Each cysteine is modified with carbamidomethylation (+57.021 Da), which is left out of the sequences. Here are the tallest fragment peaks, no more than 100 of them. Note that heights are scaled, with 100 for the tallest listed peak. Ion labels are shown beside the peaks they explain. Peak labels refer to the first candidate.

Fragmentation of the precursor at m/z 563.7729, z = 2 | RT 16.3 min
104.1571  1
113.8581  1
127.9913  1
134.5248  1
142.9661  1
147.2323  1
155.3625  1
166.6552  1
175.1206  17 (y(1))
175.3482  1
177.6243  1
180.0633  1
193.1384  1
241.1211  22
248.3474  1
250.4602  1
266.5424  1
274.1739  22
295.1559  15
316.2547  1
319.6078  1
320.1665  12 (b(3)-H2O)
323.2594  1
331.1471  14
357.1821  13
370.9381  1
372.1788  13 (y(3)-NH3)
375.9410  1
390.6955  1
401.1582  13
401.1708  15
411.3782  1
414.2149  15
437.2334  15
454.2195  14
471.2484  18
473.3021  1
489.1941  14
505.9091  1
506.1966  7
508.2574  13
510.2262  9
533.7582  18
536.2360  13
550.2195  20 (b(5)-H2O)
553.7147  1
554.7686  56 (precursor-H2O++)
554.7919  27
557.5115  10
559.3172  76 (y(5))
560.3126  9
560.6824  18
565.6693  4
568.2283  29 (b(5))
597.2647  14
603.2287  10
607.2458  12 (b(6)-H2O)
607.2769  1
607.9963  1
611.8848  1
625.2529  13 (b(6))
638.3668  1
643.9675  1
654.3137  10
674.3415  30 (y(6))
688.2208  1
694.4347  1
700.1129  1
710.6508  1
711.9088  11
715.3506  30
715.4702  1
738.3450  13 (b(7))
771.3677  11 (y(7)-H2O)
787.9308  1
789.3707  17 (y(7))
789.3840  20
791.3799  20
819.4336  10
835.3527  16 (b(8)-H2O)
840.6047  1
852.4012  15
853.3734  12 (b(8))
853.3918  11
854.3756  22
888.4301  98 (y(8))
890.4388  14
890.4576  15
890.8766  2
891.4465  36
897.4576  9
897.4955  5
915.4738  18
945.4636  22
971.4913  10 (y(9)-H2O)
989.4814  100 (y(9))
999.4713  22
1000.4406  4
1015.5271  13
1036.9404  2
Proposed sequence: HTVDDGLDVR - confident, 99%
Formula: C46H75N15O18 | Explained intensity: 44% | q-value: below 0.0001 | Source protein: Cullin-associated NEDD8-dissociated protein 2 (CAND2, O75155) | Taxon: Homo sapiens | Precursor neutral mass: 1125.531 Da | Order not shown by the fragments: none

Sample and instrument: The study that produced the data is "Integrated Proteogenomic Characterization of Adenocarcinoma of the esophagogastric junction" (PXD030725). Taxon: Homo sapiens. Recorded for this sample: material: esophagogastric junction tissue. Digestion of the proteins employed trypsin. MS used: autoflex.